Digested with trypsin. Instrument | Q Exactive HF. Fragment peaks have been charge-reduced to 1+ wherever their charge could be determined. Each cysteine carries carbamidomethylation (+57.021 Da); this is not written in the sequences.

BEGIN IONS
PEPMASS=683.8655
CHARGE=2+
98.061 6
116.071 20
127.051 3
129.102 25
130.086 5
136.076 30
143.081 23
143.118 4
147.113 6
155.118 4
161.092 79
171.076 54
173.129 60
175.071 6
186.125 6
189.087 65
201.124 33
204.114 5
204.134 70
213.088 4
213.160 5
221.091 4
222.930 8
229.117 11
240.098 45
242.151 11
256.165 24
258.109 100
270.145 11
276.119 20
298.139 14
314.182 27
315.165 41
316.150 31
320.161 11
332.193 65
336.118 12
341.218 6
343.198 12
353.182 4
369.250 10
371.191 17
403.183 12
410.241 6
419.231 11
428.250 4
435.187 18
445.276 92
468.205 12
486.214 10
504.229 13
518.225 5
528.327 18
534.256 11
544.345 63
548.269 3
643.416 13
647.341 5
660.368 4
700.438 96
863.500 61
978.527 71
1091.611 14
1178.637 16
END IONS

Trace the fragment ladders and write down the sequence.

Precursor (2+) at m/z 683.8655: neutral mass 1365.716 Da.

y series from the C-terminal end, starting value H2O + H+ (19.018):
y1 147.113: +128.095 = K
y2 204.134: +57.021 = G
y3 332.193: +128.059 = Q
y4 445.276: +113.083 = L/I
y5 544.345: +99.069 = V
y6 643.416: +99.071 = V
y7 700.438: +57.022 = G
y8 863.500: +163.062 = Y
y9 978.527: +115.027 = D
y10 1091.611: +113.084 = L/I
y11 1178.637: +87.026 = S
The gap from the last y ion to the whole peptide (MH+) is 188.09, which corresponds to possibly S + T

b ions read from the N-terminal end; the starting point is a proton (1.007):
b2 189.087: +188.080 = possibly G + M, or S + T
b3 276.119: +87.032 = S
b5 504.229: +228.110 = possibly D + L/I, or E + V, or M + P

The steps fix <gap 188.080>SLDYGVVLQGK, where a mass stands for residues that they leave open. L = Leu or Ile.

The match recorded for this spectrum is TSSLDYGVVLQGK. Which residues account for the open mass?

Gap 188.080 -> TS (188.080)
The peptide's calculated mass is 1365.714 Da.

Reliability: 99%
Peak identities: y1 = 147.11 | y2 = 204.13 | y3 = 332.19 | y4 = 445.28 | y5 = 544.35 | y6 = 643.42 | y7 = 700.44 | y8 = 863.50 | y9 = 978.53 | y10 = 1091.61 | y11 = 1178.64 | b2 = 189.09 | b3 = 276.12 | b5 = 504.23 | y1-H2O = 129.10 | y1-NH3 = 130.09 | y2-H2O = 186.13 | y3-H2O = 314.18 | y3-NH3 = 315.17 | y4-NH3 = 428.25 | b2-H2O = 171.08 | b3-H2O = 258.11 | b4-H2O = 371.19 | b5-H2O = 486.21 | a2 = 161.09 | internal SL-CO = 173.13 | internal SS = 175.07 | internal SL = 201.12 | internal VL = 213.16 | internal YG = 221.09 | internal LD = 229.12 | internal LQ = 242.15 | internal GVV = 256.17 | internal SLD-H2O = 298.14 | internal SLD = 316.15 | internal YGV = 320.16 | internal DYG = 336.12 | internal VLQ = 341.22 | internal GVVL = 369.25 | internal SSLD = 403.18 | internal YGVV = 419.23 | internal DYGV = 435.19 | immonium Y = 136.08